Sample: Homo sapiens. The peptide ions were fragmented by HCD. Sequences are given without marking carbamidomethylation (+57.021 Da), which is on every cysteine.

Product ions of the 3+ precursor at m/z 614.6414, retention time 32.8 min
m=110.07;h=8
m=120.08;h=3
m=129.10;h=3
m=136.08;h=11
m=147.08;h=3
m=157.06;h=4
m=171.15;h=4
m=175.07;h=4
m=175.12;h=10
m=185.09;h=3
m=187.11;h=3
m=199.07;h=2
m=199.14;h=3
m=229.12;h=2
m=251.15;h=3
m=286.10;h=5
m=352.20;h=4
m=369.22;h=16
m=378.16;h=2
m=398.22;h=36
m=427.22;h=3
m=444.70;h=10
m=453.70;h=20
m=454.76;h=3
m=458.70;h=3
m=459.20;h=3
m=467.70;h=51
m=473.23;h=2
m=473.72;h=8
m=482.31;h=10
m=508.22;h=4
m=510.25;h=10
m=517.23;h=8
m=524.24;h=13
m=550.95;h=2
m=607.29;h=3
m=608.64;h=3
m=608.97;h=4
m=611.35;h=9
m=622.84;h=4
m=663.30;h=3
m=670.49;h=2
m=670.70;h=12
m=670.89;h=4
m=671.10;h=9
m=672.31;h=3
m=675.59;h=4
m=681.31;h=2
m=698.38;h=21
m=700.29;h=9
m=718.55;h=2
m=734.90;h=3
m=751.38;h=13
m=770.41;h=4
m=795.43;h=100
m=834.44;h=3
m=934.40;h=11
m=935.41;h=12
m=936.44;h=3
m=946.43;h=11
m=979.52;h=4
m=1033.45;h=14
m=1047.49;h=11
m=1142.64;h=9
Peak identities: y1 at 175.12; y3 at 369.22; y4 at 482.31; y5 at 611.35; y6 at 698.38; y7 at 795.43; y7²⁺ at 398.22; y8²⁺ at 454.76; y10 at 1142.64; y15²⁺ at 834.44; b2 at 175.07; b7 at 700.29; b9 at 934.40; b9²⁺ at 467.70; b10 at 1047.49; b10²⁺ at 524.24; y3-NH3 at 352.20; b2-H2O at 157.06; b3-H2O at 286.10; b9-H2O²⁺ at 458.70; b12-H2O²⁺ at 607.29; a2 at 147.08; precursor-H2O³⁺ at 608.64; precursor-NH3³⁺ at 608.97; int. PS at 185.09; int. HL at 251.15; int. LPSE at 427.22; int. HTPH at 473.23; imm(H) at 110.07; b9-H2O²⁺+i at 459.20; b9+i at 935.41
Plausible peptides: {"SSEASHTPHLPSELPPR": "very strong"}
Modifications: none
Chemical formula: C79H124N24O27
Calculated monoisotopic mass: 1840.9068 Da
Precursor error: -2.4 ppm
Intensity explained: 67%
Bond coverage: 9 of 16
Organism: Homo sapiens